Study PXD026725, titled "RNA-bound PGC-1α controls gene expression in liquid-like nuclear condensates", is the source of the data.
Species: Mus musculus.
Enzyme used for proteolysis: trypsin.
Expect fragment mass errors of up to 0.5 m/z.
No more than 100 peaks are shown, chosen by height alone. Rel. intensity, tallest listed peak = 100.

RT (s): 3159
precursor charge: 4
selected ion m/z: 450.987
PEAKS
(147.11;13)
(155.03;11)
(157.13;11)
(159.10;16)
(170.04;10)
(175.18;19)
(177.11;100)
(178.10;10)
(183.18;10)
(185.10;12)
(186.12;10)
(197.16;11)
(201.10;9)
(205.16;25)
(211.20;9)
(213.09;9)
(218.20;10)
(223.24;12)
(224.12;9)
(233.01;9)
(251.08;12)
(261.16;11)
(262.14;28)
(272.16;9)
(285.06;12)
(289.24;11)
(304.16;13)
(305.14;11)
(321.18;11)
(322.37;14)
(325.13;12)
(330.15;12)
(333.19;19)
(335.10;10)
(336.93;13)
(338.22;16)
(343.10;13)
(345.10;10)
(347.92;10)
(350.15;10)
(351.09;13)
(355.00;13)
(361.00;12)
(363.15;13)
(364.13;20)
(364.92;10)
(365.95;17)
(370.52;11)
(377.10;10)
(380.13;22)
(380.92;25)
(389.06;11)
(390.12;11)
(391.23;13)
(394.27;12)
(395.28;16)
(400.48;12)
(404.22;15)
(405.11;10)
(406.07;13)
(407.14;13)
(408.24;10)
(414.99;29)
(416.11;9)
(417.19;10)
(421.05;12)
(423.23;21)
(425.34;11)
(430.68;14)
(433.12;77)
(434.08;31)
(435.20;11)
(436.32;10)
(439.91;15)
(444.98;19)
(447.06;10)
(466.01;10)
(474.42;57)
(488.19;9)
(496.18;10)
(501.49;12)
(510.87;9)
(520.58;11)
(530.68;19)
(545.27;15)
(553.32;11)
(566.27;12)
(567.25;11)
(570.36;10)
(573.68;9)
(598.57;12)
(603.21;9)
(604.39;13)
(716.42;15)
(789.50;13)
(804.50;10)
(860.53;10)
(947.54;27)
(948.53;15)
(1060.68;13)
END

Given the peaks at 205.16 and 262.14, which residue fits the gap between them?
Spacing 56.98 -> glycine (G), residue mass 57.02.

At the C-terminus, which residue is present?
K (lysine).

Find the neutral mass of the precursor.
1799.919 Da; that is (m/z − 1.00728) times 4.

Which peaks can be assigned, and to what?
y1 = 147.11, y2 = 218.20, y5 = 604.39, y7 = 789.50, y8 = 860.53, y9 = 947.54, y9(2+) = 474.42, y10 = 1060.68, b2 = 205.16, b3 = 262.14, b4-H2O = 391.23, a2 = 177.11, y9 M+1 = 948.53

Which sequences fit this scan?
{"GFGFGGFAISAGKKEEAK": "99%"}

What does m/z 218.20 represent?
The ion observed at m/z 218.20 is y2. It represents the last 2 residues (AK), charge 1+.